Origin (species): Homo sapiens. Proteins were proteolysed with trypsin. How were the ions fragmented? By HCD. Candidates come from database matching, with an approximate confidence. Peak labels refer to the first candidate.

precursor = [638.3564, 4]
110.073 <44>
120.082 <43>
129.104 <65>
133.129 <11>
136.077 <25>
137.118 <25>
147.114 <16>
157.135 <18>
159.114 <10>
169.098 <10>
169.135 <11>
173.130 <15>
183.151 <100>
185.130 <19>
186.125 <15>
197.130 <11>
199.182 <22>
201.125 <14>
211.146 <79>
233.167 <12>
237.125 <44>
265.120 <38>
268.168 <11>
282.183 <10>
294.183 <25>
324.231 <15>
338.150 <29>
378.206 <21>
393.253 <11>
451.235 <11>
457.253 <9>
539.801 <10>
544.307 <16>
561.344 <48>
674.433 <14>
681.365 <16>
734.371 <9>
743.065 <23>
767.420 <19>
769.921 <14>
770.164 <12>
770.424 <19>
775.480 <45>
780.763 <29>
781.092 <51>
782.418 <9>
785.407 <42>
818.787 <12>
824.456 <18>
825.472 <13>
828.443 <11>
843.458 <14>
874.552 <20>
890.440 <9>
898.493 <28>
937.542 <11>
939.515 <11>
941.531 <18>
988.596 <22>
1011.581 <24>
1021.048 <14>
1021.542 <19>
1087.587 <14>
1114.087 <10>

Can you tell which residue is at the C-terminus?
Lysine (K)

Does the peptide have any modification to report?
No, nothing to report.

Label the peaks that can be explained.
{"147.114": "y1", "294.183": "y2", "393.253": "y3", "197.130": "y3^2", "561.344": "y5", "674.433": "y6", "775.480": "y7", "874.552": "y8", "988.596": "y9", "767.420": "y15^2", "939.515": "y18^2", "1021.048": "y19^2", "1114.087": "y21^2", "743.065": "y21^3", "780.763": "y22^3", "211.146": "b2", "324.231": "b3", "129.104": "y1-H2O", "544.307": "y5-NH3", "183.151": "a2", "169.098": "internal PA", "173.130": "internal IS-CO", "186.125": "internal KG", "201.125": "internal IS", "268.168": "internal PAV", "282.183": "internal LPA", "120.082": "F immonium", "136.077": "Y immonium", "781.092": "y22^3+i", "1021.542": "y19^2+i"}

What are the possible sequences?
PLISVYSEKGESSGKNVTLPAVFK (confident, 99%)

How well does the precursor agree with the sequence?
The calculated value is m/z 638.3508, and the resulting error is +8.8 ppm.

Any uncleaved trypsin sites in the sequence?
The missed-cleavage count is 2, with no cut after K9 and K15.